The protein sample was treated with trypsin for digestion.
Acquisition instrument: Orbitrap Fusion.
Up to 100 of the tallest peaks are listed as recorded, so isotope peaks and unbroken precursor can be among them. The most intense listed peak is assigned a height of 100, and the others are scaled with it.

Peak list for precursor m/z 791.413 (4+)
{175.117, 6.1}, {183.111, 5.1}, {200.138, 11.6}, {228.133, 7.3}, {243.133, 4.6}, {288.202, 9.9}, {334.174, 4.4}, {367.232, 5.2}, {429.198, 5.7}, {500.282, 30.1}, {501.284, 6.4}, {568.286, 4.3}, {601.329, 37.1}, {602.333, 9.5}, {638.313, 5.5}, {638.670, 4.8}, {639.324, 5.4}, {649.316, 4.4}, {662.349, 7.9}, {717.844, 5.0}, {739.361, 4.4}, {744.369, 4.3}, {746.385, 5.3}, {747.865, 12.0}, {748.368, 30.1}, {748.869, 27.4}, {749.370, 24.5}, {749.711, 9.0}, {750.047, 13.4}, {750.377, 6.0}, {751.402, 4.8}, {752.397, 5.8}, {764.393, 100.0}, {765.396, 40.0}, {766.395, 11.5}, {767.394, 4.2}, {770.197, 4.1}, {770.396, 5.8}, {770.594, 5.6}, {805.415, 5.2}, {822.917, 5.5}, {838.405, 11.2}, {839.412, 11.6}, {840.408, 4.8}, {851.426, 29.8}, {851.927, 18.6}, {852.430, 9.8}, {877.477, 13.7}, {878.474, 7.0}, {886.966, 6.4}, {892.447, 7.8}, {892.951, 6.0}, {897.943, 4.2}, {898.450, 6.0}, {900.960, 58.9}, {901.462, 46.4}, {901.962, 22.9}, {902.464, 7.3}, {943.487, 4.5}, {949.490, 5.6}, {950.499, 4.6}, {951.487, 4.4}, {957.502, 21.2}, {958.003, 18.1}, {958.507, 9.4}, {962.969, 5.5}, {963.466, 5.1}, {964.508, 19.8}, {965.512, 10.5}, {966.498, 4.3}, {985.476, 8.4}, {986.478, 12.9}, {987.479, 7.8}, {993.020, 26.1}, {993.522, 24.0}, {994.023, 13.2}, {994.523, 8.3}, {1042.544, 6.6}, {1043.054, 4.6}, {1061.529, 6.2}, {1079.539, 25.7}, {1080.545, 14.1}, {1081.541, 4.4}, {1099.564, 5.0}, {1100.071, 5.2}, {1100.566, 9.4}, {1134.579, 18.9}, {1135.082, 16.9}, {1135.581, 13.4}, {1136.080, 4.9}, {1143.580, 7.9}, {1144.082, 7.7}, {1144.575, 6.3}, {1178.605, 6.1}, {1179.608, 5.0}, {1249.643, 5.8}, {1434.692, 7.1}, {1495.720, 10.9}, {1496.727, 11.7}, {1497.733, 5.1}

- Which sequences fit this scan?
  1) GYISADKNKNDDLPIGVIAVDSIYTPVER	0.99

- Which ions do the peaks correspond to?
  175.117 y1; 334.174 b3; 367.232 PIGV internal; 500.282 y4; 501.284 y4 iso1; 601.329 y5; 602.333 y5 iso1; 638.670 b18+++; 662.349 b19+++; 717.844 b13++; 746.385 y6-H2O; 751.402 y14-NH3++; 764.393 y6; 765.396 y6 iso1; 766.395 y6 iso2; 767.394 y6 iso3; 822.917 b15++; 851.426 b16++; 851.927 b16++ iso1; 852.430 b16++ iso2; 877.477 y7; 878.474 y7 iso1; 892.447 b17-NH3++; 892.951 b17-NH3++ iso1; 900.960 b17++; 901.462 b17++ iso1; 901.962 b17++ iso2; 902.464 b17++ iso3; 957.502 b18++; 958.003 b18++ iso1; 958.507 b18++ iso2; 964.508 y8; 965.512 y8 iso1; 993.020 b19++; 993.522 b19++ iso1; 994.023 b19++ iso2; 994.523 b19++ iso3; 1042.544 b20++; 1043.054 b20++ iso1; 1061.529 y9-H2O; 1079.539 y9; 1080.545 y9 iso1; 1081.541 y9 iso2; 1134.579 b22-H2O++; 1135.082 b22-H2O++ iso1; 1135.581 b22-H2O++ iso2; 1136.080 b22-H2O++ iso3; 1143.580 b22++; 1144.082 b22++ iso1; 1144.575 b22++ iso2; 1178.605 y10; 1179.608 y10 iso1; 1249.643 y11; 1434.692 b13

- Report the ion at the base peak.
  m/z 764.393 is due to y6, that is, the last 6 residues (YTPVER), charge 1+.

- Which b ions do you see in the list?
  b3, b13, b15, b16, b17, b18, b19, b20 and b22.

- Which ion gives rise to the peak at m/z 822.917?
  The peak at m/z 822.917 is assigned to b15++, which represents the first 15 residues (GYISADKNKNDDLPI), charge 2+.